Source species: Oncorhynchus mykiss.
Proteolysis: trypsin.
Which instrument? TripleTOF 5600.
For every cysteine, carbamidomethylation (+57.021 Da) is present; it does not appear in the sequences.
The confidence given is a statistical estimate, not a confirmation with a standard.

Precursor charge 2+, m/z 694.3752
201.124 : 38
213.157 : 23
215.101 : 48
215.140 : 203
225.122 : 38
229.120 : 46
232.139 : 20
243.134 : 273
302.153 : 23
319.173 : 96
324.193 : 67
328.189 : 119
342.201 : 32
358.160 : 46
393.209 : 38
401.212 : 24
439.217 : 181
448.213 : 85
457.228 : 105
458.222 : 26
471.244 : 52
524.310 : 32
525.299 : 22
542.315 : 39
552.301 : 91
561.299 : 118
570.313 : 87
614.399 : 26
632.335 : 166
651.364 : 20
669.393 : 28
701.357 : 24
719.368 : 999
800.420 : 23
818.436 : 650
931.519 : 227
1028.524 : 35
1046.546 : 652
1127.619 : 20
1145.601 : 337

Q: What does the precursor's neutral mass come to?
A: 1386.736 Da, where the mass equals 2 times (m/z − 1.00728).

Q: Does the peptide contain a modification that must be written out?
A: No modification to report.

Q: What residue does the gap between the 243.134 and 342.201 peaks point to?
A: Between the peaks lies a gap of 99.067, matching valine (V), for which the residue mass is 99.068.

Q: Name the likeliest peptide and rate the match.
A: ELVDLVSALESGR [0.99]

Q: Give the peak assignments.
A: 719.368 [y7], 1046.546 [y10], 818.436 [y8], 243.134 [b2], 931.519 [y9], 215.140 [a2], 439.217 [b4-H2O], 632.335 [y6], 328.189 [int LVD], 561.299 [y5], 457.228 [b4], 319.173 [y3], 552.301 [b5-H2O], 570.313 [b5], 448.213 [y4], 324.193 [b3-H2O], 215.101 [int VD], 229.120 [int DL], 542.315 [a5], 201.124 [int DL-CO], 225.122 [b2-H2O], 1028.524 [y10-H2O], 342.201 [b3], 701.357 [y7-H2O], 401.212 [y8-NH3 2+], 800.420 [y8-H2O], 232.139 [y2], 651.364 [b6-H2O]

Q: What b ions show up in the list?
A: b2, b3, b4 and b5.

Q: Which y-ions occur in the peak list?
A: y2, y3, y4, y5, y6, y7, y8, y9 and y10.